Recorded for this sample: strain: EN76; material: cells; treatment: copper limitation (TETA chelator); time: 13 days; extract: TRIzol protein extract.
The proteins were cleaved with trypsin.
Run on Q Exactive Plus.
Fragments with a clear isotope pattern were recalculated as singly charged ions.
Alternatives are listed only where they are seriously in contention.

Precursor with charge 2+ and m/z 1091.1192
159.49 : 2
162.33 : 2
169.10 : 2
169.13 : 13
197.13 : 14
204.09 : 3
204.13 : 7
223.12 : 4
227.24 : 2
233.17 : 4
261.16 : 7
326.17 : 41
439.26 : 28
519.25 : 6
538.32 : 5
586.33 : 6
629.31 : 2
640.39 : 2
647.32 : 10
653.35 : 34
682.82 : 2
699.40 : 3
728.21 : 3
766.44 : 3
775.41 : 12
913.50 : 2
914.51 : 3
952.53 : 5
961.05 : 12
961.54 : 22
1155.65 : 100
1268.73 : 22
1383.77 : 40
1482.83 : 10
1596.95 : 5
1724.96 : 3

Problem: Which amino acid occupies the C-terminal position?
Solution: That is lysine (K).

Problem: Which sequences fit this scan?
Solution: FIPVELVDLPGLIKGAWEGK [almost certain]

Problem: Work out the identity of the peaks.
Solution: 1155.65 = y11 | 326.17 = internal-PVE | 1383.77 = y13 | 653.35 = internal-PVELVD | 439.26 = internal-IPVE | 1268.73 = y12 | 197.13 = internal-PV | 169.13 = internal-PV-CO | 775.41 = y7 | 961.05 = y18++ | 1482.83 = y14 | 647.32 = y6 | 204.13 = y2 | 261.16 = b2 | 519.25 = y4 | 586.33 = b5 | 538.32 = internal-PVELV | 952.53 = y18-NH3++ | 233.17 = a2 | 1724.96 = y16 | 699.40 = b6 | 913.50 = b8 | 629.31 = y6-H2O

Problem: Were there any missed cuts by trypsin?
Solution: 1 altogether: after K14.

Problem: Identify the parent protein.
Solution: Putative GTP binding protein (NVIE_006170, A0A060HHK9), residues 71 to 90.